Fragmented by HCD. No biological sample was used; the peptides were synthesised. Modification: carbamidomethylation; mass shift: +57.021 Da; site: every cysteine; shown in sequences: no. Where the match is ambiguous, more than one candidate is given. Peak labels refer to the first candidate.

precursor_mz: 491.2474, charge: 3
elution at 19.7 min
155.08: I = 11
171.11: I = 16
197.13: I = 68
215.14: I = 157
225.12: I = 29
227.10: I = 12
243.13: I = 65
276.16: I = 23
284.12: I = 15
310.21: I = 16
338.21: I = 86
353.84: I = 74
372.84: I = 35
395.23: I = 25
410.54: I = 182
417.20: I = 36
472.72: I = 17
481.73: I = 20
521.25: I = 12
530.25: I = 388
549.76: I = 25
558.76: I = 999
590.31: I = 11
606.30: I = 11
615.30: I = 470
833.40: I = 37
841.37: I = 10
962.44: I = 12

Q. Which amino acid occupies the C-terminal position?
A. Lysine (K).

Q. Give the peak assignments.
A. 276.16 y2 +EK, 590.31 y5 +GKE, 833.40 y8 +GGE, 417.20 y8^2, 962.44 y9 +E, 481.73 y9^2, 530.25 y10^2 +P, 558.76 y11^2 +G, 372.84 y11^3, 615.30 y12^2 +L, 410.54 y12^3, 243.13 b2 +EI, 472.72 y9-18^2, 521.25 y10-18^2, 549.76 y11-18^2, 606.30 y12-18^2, 225.12 b2-18, 338.21 b3-18, 395.23 b4-18, 215.14 a2, 155.08 internal-GP, 171.11 internal-LG, 227.10 internal-PE, 284.12 internal-GPE

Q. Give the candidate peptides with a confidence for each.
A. EILGPEGGEGKEEK
Confidence in the match: 99%
Competing matches: none